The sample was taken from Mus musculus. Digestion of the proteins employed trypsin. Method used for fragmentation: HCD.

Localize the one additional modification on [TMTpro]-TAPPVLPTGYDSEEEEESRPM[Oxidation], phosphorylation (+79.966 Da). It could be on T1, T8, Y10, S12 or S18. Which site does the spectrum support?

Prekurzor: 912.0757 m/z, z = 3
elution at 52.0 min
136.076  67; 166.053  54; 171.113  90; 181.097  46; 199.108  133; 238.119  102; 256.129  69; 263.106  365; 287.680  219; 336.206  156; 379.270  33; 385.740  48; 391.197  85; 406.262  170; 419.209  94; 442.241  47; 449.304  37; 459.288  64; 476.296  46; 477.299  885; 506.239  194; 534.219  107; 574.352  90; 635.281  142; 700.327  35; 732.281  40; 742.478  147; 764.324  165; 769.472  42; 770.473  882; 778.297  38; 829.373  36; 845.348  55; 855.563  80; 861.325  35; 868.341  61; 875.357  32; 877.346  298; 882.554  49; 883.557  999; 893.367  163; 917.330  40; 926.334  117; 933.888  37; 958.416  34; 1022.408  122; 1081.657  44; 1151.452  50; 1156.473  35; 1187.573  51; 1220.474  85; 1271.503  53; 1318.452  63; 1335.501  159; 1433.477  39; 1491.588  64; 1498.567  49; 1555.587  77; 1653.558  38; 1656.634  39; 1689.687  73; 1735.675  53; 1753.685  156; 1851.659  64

Agreement with y10 at 1318.452 and y11 at 1433.477 is found for S12 but not for Y10. For b8 at 1081.657, y10 at 1318.452 and y11 at 1433.477, S12 gives a match and placement on T8 gives none. y4 at 506.239, y6 at 764.324 and y7 at 893.367 will fit S12 but will not fit S18. S12 bears the modification, and the peptide is [TMTpro]-TAPPVLPTGYDS[Phospho]EEEEESRPM[Oxidation].

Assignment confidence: confident
Assigned peaks: 136.076 (immonium Y); 166.053 (y1); 199.108 (y2-64); 238.119 (int. PTG-18); 256.129 (int. PTG); 263.106 (y2); 406.262 (b1); 419.209 (y3); 442.241 (y4-64); 449.304 (a2); 459.288 (b2-18); 477.299 (b2); 506.239 (y4); 534.219 (int. PTGYD); 574.352 (b3); 635.281 (y5); 700.327 (y6-64); 742.478 (a5); 764.324 (y6); 770.473 (b5); 778.297 (y13-98^2); 829.373 (y7-64); 855.563 (a6); 875.357 (y7-18); 877.346 (y15-98^2); 883.557 (b6); 893.367 (y7); 917.330 (y15-18^2); 926.334 (y15^2); 933.888 (y16-98^2); 958.416 (y8-64); 1022.408 (y8); 1081.657 (b8); 1151.452 (y9); 1156.473 (y20-17^2); 1187.573 (b19-98^2); 1220.474 (y10-98); 1318.452 (y10); 1335.501 (y11-98); 1433.477 (y11); 1498.567 (y12-98); 1555.587 (y13-98); 1653.558 (y13); 1656.634 (y14-98); 1753.685 (y15-98); 1851.659 (y15)